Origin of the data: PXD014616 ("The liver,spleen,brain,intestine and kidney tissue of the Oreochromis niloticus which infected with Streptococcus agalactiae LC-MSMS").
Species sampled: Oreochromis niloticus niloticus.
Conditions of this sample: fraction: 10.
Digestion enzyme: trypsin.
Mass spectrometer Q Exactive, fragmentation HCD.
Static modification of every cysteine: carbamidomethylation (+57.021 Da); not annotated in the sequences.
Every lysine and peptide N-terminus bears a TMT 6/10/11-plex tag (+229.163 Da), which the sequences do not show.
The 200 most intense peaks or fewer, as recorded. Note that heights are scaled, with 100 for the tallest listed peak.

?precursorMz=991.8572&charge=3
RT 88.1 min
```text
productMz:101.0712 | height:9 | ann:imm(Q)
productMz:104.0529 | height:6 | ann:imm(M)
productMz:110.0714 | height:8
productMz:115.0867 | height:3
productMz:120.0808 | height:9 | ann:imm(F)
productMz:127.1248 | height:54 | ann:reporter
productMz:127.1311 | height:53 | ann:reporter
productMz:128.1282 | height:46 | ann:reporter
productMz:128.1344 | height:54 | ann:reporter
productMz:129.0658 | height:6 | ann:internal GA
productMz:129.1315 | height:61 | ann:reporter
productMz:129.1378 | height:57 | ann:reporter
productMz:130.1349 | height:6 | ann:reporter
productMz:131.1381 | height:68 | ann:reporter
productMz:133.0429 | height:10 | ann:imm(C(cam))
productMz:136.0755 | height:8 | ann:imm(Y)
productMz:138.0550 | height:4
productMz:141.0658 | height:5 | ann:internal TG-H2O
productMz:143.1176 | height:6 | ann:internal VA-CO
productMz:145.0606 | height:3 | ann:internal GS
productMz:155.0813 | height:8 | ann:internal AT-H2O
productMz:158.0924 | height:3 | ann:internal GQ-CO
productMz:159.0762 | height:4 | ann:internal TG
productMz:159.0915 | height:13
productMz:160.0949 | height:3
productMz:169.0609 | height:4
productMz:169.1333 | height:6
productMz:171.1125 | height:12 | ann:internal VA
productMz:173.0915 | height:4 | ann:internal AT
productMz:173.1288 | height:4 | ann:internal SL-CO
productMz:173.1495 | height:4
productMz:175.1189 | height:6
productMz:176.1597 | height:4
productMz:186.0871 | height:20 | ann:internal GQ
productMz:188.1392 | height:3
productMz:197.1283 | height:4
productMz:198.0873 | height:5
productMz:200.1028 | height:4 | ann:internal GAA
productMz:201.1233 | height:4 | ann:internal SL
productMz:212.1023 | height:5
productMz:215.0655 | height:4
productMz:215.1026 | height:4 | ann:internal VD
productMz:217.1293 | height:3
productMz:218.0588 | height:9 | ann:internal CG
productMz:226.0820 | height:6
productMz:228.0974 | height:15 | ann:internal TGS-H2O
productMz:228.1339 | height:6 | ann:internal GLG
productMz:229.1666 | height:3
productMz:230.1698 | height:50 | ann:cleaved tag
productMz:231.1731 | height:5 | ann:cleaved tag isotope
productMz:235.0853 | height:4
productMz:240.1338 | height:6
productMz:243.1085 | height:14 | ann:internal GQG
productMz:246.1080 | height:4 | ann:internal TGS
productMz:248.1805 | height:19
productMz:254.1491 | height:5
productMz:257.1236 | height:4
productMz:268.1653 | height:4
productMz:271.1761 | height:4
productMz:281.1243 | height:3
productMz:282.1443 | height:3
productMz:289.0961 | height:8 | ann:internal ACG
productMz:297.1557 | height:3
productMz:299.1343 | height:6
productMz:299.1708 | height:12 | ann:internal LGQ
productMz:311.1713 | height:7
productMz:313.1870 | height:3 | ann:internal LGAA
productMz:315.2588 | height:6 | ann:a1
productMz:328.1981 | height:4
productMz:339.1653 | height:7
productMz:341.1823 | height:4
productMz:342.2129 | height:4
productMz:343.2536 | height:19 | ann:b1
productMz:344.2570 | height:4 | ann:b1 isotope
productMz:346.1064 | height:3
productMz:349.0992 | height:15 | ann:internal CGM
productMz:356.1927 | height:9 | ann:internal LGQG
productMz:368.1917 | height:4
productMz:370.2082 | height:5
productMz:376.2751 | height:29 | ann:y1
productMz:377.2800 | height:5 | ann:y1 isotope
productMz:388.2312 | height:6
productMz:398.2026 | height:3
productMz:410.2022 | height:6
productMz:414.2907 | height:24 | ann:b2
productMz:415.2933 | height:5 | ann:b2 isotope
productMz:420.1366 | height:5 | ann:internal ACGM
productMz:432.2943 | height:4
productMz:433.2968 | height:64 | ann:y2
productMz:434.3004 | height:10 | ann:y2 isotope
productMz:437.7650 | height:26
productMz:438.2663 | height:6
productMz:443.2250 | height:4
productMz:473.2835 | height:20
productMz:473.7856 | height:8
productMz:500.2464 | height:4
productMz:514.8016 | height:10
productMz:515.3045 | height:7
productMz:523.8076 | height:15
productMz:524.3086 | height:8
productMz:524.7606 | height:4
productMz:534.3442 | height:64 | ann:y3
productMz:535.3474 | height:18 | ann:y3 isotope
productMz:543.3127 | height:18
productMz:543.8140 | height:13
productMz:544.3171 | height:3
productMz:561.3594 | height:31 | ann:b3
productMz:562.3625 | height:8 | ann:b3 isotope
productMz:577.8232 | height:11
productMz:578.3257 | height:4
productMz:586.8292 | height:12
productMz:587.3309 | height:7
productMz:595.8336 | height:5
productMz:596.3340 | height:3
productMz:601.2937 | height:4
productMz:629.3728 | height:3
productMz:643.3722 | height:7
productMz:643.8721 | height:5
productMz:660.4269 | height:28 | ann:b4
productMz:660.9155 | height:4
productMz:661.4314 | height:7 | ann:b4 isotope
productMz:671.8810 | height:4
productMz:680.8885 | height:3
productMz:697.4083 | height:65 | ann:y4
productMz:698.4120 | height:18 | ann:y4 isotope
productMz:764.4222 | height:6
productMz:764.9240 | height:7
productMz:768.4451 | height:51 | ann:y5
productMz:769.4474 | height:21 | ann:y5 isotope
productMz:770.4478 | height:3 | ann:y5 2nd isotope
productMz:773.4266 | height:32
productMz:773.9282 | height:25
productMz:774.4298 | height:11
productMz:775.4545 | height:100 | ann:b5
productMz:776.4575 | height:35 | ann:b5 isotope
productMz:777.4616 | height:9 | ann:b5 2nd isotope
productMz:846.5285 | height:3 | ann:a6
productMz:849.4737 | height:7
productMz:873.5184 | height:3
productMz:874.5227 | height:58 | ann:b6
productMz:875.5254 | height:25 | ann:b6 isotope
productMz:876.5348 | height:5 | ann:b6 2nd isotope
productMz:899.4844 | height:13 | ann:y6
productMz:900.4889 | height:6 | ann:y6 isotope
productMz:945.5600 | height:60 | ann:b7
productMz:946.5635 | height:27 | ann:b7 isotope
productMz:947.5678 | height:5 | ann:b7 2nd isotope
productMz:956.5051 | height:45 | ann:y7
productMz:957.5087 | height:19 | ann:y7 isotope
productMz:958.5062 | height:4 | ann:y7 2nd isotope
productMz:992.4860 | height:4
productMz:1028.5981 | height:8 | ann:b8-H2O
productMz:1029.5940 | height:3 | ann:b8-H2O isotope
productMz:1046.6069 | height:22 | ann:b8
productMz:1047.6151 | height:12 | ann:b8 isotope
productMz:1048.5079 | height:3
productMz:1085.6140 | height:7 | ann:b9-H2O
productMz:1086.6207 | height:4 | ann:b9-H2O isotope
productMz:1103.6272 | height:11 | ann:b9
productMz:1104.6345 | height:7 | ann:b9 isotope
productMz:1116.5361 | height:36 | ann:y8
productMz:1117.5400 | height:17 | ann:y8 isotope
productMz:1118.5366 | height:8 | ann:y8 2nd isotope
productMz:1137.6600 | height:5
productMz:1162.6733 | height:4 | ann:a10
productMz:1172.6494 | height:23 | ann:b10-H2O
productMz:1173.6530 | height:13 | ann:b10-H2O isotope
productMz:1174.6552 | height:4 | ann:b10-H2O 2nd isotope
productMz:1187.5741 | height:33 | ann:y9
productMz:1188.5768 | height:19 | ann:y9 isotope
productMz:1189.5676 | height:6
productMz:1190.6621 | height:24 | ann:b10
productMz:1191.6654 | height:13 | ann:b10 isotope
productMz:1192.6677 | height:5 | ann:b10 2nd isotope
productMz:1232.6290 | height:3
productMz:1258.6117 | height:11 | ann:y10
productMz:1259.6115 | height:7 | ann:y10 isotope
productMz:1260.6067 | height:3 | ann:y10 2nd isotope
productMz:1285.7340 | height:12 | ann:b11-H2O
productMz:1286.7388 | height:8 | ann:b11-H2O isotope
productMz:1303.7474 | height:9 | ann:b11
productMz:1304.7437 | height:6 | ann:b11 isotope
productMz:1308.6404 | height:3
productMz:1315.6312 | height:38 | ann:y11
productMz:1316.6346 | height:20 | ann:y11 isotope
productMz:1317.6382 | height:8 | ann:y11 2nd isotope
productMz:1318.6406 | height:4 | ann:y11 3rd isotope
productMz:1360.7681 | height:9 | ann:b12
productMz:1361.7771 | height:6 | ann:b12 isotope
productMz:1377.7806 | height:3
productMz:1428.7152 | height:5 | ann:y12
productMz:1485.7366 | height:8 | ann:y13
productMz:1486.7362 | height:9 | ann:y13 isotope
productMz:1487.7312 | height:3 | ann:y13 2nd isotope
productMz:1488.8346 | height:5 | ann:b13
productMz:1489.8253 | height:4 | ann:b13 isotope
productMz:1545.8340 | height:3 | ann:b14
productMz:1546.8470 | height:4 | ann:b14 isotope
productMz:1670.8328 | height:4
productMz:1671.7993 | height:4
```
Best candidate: LAFVDVATGSLGQGLGAACGMAYTGK
Chance of being right: 99%
Elemental formula: C125[13C]8H215N31[15N]2O39S2 | Precursor error: -0.3 ppm | Explained intensity: 79% | Bond coverage: 25 of 25 | Source protein: Transketolase (TKTL2, A0A669DGC0) | Position in protein: 117-142 | Taxon: Oreochromis niloticus